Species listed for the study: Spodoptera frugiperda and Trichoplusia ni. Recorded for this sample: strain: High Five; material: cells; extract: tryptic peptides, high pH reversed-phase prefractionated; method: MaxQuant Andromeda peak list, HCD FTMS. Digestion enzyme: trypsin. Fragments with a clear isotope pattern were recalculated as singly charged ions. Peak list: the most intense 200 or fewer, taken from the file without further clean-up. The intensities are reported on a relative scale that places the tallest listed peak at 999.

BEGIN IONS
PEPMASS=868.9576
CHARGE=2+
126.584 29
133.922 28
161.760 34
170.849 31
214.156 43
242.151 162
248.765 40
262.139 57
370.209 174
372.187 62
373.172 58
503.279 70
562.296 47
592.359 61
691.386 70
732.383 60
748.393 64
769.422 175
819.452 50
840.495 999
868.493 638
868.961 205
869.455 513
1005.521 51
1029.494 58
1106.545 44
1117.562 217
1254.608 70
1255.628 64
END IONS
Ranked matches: {"LQQLHAQWTQLQDK": "99%"}
Mods: none
Chemical formula: C77H121N23O23
Precursor mass error: +0.0 ppm
Intensity explained: 35%
Backbone bonds with an ion: 9 of 13
Organism: Trichoplusia ni
Fragment ions:
* 1117.56 = y9
* 868.96 = precursor^2+
* 370.21 = b3
* 242.15 = b2
* 691.39 = b6
* 503.28 = y4
* 1254.61 = y10
* 748.39 = y12^2+
* 372.19 = y3-18
* 732.38 = y6
* 373.17 = y3-17
* 1029.49 = y8-17
* 262.14 = y2
* 1005.52 = b8
* 819.45 = b7
* 214.16 = a2